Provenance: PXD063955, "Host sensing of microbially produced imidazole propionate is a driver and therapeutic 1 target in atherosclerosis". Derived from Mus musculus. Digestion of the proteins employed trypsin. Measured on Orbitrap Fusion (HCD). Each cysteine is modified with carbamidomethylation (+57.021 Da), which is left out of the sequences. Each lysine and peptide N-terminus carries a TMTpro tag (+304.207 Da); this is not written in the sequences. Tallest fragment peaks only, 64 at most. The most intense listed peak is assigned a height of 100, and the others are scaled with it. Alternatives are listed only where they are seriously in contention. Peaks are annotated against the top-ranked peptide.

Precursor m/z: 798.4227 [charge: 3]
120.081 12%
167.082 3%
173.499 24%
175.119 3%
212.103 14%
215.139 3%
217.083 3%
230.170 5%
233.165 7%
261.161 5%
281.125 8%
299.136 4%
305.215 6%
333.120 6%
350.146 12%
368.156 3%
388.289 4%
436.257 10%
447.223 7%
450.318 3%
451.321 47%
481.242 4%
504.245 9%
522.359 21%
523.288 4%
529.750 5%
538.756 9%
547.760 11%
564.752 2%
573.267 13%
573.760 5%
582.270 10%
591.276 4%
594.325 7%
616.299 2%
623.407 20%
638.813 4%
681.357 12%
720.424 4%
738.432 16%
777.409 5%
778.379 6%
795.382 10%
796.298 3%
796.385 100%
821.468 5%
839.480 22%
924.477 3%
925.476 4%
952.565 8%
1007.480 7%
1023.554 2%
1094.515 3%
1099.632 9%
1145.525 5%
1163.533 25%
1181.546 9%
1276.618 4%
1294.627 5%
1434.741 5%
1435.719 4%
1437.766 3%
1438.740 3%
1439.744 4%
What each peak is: 451.321 y1, 522.359 y2, 623.407 y3, 738.432 y4, 839.480 y5, 952.565 y6, 1099.632 y7, 436.257 b1, 523.288 b2, 594.325 b3, 681.357 b4, 796.385 b5, 1007.480 b7, 1094.515 b8, 1181.546 b9, 1294.627 b10, 720.424 y4-H2O, 821.468 y5-H2O, 778.379 b5-H2O, 1163.533 b9-H2O, 1276.618 b10-H2O, 212.103 internal PN, 215.139 internal LT, 217.083 internal TD, 233.165 internal IF-CO, 261.161 internal IF, 281.125 internal PNS-H2O, 299.136 internal PNS, 120.081 immonium F, 305.215 intact tag
Proposed sequence: MSASDPNSSIFLTDTAK
Assignment confidence: 0.99
Not ruled out: none in contention
Modified residues: only the fixed ones
Elemental formula: C91[13C]14H171N21[15N]4O35S
Calculated monoisotopic mass: 2392.2441 Da
Bond coverage: 15 of 16
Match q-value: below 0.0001
Protein match: Tryptophan--tRNA ligase, cytoplasmic (Wars1, P32921)
Organism: Mus musculus
Residues the ladder does not order: P6-N7